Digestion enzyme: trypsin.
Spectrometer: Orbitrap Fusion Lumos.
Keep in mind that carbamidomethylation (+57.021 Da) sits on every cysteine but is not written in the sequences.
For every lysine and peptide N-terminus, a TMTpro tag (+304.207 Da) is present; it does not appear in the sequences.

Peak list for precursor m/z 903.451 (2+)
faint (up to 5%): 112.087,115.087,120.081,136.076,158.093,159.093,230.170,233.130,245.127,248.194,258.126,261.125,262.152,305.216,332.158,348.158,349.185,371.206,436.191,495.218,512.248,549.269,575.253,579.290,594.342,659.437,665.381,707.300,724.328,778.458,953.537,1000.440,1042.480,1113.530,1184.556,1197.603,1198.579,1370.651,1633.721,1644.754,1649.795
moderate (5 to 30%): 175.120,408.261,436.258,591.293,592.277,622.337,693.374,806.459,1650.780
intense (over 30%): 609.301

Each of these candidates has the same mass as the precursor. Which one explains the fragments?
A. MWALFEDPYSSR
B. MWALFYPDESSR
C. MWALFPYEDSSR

Select A (MWALFEDPYSSR). Per candidate, the matched b and y ions number 16 for A, 12 for B and 12 for C.

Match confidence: 99%
Assigned peaks:
y1 +R: 175.120
y2 +S: 262.152
y3 +S: 349.185
y4 +Y: 512.248
y5 +P: 609.301
y6 +D: 724.328
y8 +FE: 1000.440
y9 +L: 1113.530
y10 +A: 1184.556
y11 +W: 1370.651
b1 +M: 436.258
b2 +W: 622.337
b3 +A: 693.374
b4 +L: 806.459
b5 +F: 953.537
b7 +ED: 1197.603
y1-NH3: 158.093
y2-NH3: 245.127
y3-NH3: 332.158
y4-NH3: 495.218
y5-H2O: 591.293
y5-NH3: 592.277
y6-NH3: 707.300
a1: 408.261
a2: 594.342
a3: 665.381
a4: 778.458
PY-CO internal: 233.130
WA internal: 258.126
PY internal: 261.125
PYS internal: 348.158
WAL internal: 371.206
immonium R-NH3: 112.087
immonium F: 120.081
immonium Y: 136.076
immonium W: 159.093
intact tag: 305.216